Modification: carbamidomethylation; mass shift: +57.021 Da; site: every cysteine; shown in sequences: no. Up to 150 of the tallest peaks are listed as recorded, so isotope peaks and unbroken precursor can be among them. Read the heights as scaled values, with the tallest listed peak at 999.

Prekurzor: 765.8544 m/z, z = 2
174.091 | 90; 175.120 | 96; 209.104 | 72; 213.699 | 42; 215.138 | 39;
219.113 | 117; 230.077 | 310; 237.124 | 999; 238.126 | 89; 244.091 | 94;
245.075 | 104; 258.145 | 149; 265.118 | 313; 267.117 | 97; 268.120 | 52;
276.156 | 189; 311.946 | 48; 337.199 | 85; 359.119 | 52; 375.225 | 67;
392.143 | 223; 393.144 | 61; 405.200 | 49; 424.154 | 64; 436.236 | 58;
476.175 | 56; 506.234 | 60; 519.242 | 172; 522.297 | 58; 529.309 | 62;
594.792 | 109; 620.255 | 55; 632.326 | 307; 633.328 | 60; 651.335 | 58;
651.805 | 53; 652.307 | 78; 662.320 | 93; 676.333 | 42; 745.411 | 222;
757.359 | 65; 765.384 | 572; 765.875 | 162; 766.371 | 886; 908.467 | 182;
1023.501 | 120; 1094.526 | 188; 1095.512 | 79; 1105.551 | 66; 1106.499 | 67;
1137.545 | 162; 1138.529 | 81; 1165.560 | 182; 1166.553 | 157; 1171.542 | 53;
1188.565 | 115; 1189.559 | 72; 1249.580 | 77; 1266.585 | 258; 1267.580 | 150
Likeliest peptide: TYENDYILNEEK
Confidence in the match: very high, 99%
Formula: C67H99N15O26; Error: +3.7 ppm; Matched intensity: 45%; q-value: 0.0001; Measured neutral mass: 1529.694 Da
Fragment annotation: internal ND (230.077), a2 (237.124), a2 M+1 (238.126), internal EN (244.091), y2-H2O (258.145), b2 (265.118), y2 (276.156), internal END (359.119), internal NDY (393.144), y3 (405.200), y4 (519.242), y5 (632.326), y5 M+1 (633.328), y6 (745.411), y7 (908.467), y8 (1023.501), y9 (1137.545), y10 (1266.585), y10 M+1 (1267.580)

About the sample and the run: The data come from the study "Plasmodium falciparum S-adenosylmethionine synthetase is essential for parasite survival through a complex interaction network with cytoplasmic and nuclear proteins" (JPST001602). Recorded for this sample: organism: Plasmodium falciparum; strain: NF54; extract: streptavidin pull-down of biotinylated proteins; method: nanoLC-MS/MS Orbitrap Exploris 480 DDA positive mode. The digest was prepared with trypsin. Dissociation method: HCD.